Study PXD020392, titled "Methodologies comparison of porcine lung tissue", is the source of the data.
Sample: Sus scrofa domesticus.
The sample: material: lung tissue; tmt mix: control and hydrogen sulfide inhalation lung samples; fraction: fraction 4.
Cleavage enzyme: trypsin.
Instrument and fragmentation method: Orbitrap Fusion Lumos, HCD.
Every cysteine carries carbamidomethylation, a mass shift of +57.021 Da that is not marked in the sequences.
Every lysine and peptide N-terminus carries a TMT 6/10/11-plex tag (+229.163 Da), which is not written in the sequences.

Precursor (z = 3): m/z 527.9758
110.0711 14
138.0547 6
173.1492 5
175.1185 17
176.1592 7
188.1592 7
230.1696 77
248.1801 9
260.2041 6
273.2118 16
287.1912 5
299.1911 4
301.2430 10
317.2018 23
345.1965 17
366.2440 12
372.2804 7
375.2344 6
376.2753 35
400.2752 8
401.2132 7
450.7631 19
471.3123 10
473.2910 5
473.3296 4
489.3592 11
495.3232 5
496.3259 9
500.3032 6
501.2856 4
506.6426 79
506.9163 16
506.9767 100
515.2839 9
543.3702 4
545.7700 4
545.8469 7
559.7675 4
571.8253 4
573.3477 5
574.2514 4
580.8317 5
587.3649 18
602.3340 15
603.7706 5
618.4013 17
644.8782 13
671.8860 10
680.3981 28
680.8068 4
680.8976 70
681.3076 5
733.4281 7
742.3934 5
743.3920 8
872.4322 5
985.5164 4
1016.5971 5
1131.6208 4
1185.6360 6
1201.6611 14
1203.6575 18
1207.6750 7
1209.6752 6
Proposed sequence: DM(ox)KDEIK
ID confidence: 0.90
Molecular formula: C60[13C]12H123N12[15N]3O21S; Calculated mass: 1580.9052 Da; Intensity explained: 42%; Backbone bonds with an ion: 6 of 6; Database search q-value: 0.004; From protein: IKBKB interacting protein (IKBIP, A0A4X1SQH7); Position in protein: 337-343; Taxon: Sus scrofa; Precursor neutral mass: 1580.906 Da
Peak labels: [(376.2753, "y1"), (489.3592, "y2"), (618.4013, "y3"), (733.4281, "y4"), (545.8469, "y5^2"), (345.1965, "b1"), (317.2018, "a1"), (506.6426, "prec-CH4SO^3"), (230.1696, "cleaved tag"), (506.9767, "prec-CH4SO^3 13C")]